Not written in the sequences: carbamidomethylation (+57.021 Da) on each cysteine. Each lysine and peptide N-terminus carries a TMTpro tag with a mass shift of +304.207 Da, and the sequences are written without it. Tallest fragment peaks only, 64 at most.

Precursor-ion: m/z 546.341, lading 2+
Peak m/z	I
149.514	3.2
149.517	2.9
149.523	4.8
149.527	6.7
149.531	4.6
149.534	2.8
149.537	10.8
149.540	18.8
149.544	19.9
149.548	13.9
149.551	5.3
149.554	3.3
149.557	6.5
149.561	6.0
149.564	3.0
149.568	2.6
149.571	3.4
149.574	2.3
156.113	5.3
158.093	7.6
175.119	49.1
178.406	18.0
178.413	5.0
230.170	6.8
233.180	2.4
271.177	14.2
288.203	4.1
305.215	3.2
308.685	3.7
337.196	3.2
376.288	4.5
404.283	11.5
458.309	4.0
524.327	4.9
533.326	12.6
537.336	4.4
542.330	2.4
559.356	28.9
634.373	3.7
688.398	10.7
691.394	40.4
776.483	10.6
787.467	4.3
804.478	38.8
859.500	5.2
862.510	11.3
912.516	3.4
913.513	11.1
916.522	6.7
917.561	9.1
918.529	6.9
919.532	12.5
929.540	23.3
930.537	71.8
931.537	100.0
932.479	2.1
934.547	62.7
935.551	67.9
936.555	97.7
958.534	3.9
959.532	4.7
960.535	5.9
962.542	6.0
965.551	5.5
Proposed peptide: VETGILR (99%)
PTMs: only the fixed ones; Explained intensity: 28%; Bonds covered: 6 of 6; Species: Homo sapiens; Precursor neutral mass: 1090.667 Da; Stretches of unproven order: none
Identified fragments:
| m/z | ion |
|---|---|
| 175.12 | y1 |
| 691.39 | b4 |
| 804.48 | b5 |
| 559.36 | y5 |
| 271.18 | y2-NH3 |
| 533.33 | b2 |
| 404.28 | b1 |
| 688.40 | y6 |
| 776.48 | a5 |
| 917.56 | b6 |
| 158.09 | y1-NH3 |
| 376.29 | a1 |
| 537.34 | precursor-H2O^2 |
| 288.20 | y2 |
| 458.31 | y4 |
| 634.37 | b3 |
| 305.22 | intact tag |
| 542.33 | y5-NH3 |

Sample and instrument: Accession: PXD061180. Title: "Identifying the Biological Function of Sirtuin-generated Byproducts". The sample was prepared from Homo sapiens. Recorded for this sample: strain: HCT116; material: cell lysate; extract: soluble fraction after 48-58 °C heat gradient; multiplexed treatments: water control, O-acetyl-ADP-ribose, ADP-ribose, nicotinamide, NAD, AMP (1 mM each). Enzyme: trypsin. Tandem mass spectra were obtained on Orbitrap Fusion Lumos by means of HCD fragmentation.